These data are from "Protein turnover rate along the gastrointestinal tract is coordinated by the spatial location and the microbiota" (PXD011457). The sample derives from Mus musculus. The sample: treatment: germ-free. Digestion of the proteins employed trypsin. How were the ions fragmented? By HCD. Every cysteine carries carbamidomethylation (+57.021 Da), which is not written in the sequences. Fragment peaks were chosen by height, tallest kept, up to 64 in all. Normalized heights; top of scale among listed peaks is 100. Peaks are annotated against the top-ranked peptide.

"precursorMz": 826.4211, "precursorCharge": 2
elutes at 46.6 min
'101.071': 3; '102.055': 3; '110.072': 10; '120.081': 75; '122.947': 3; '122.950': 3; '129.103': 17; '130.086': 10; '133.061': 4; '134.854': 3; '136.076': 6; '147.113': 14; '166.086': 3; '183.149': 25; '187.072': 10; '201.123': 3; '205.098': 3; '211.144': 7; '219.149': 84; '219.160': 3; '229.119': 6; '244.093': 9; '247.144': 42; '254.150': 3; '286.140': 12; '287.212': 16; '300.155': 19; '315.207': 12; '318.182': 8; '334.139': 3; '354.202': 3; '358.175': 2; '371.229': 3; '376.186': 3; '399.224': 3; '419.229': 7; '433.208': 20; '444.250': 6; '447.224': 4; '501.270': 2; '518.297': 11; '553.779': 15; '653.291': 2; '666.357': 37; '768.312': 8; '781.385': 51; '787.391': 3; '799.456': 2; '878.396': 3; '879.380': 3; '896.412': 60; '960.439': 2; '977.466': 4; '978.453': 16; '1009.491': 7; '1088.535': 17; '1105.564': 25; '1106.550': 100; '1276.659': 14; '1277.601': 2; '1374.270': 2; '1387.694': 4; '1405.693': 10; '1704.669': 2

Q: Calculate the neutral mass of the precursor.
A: (m/z − 1.00728) × 2 = 1650.828 Da.

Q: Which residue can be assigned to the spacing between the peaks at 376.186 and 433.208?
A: The observed gap, 57.022, agrees with the residue mass of glycine (G), 57.021.

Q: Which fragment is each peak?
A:
y1 +K: 147.113
y5: 666.357
y6 +D: 781.385
y7 +N[Deamidated]: 896.412
y8 +I: 1009.491
y9 +P: 1106.550
y9^2+: 553.779
y11 +GL: 1276.659
y12 +E: 1405.693
b2 +FV: 247.144
b3 +E: 376.186
b4 +G: 433.208
y1-H2O: 129.103
y1-NH3: 130.086
y7-H2O: 878.396
y7-NH3: 879.380
y9-H2O: 1088.535
y12-H2O: 1387.694
b3-H2O: 358.175
a2: 219.149
internal LP-CO: 183.149
internal EG: 187.072
internal VE-CO: 201.123
internal LP: 211.144
internal VE: 229.119
internal VEG: 286.140
internal EGL: 300.155
internal VEGL: 399.224
Imm-E: 102.055
Imm-F: 120.081

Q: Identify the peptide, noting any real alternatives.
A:
- FVEGLPIN[Deamidated]DFSREK, 0.99

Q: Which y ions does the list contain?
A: y1, y5, y6, y7, y8, y9, y11 and y12.